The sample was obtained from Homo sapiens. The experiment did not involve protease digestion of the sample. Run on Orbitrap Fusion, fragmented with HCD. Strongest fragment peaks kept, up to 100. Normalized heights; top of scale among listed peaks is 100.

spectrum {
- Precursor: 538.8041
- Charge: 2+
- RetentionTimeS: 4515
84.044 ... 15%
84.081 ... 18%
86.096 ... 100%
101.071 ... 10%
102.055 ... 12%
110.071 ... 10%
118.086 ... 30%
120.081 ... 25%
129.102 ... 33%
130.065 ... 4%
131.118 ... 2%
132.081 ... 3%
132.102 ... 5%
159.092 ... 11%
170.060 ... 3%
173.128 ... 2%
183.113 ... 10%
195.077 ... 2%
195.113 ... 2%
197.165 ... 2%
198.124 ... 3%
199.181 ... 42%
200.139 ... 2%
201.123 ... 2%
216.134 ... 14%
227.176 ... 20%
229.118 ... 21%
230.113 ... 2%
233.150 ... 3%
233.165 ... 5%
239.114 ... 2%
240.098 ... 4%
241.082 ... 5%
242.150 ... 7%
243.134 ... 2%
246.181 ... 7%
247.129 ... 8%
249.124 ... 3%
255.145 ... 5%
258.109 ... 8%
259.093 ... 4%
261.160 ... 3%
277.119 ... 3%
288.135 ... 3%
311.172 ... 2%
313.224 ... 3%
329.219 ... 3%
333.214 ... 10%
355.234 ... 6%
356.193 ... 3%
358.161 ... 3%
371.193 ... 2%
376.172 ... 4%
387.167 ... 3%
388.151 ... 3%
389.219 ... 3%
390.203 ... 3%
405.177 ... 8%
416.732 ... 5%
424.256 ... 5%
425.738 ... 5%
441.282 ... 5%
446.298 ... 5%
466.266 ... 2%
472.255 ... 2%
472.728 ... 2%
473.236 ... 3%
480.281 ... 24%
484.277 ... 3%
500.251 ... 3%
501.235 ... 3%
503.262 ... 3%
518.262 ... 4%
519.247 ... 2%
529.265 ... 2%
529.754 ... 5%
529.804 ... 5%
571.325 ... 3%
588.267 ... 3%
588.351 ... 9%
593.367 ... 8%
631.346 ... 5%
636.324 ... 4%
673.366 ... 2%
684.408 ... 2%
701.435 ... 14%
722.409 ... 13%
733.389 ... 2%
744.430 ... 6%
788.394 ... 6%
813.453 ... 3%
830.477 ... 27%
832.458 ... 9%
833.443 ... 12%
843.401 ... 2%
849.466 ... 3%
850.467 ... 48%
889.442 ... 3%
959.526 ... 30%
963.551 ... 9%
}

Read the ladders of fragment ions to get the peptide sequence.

The 2+ precursor at m/z 538.8041 corresponds to a neutral mass of 1075.594 Da.

y ions read from the C-terminal end; the starting point is water plus a proton (19.018):
y1 118.086: +99.068 = V
y2 247.129: +129.043 = E
y3 376.172: +129.043 = E
y5 636.324: +260.152 = a gap that could be F + L/I
Step from the last y ion to MH+: 440.28 = residues not identified by this step

b ladder (N-terminus first), start = proton (1.007):
b2 200.139: +199.132 = a gap that could be A + K
b3 313.224: +113.085 = L/I
b4 441.282: +128.058 = Q
b5 588.351: +147.069 = F
b6 701.435: +113.084 = L/I
b7 830.477: +129.042 = E
b8 959.526: +129.049 = E
From the last b ion to the whole peptide (MH+ - H2O): 99.06 = V

Together the steps give [gap 199.132]LQFLEEV, with each open stretch written as its mass. L = Leu or Ile.

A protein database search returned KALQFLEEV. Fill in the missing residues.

- KA: calculated 199.132, observed 199.132
Its calculated mass is 1075.591 Da, and the precursor gives 1075.594.

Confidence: high
Marked peaks:
y1	118.086
y2	247.129
y3	376.172
y5	636.324
b2	200.139
b3	313.224
b4	441.282
b5	588.351
b6	701.435
b7	830.477
b8	959.526
y2-18	229.118
y3-18	358.161
b2-17	183.113
b4-17	424.256
b5-17	571.325
b6-17	684.408
b7-17	813.453
int(LQF)	389.219
int(FLE)	390.203
int(QFLE)	518.262
int(FLEE)	519.247
immonium E-18	84.044
immonium K-17	84.081
immonium L/I	86.096
immonium Q	101.071
immonium E	102.055
immonium F	120.081
Looks chimeric with: IIQEFLSKV (2+), giving b2 227.176, y2 246.181, y3 333.214, b3 355.234, y4 446.298, b4 484.277, y5 593.367, b5 631.346, y6 722.409, b6 744.430, y7 850.467, y8 963.551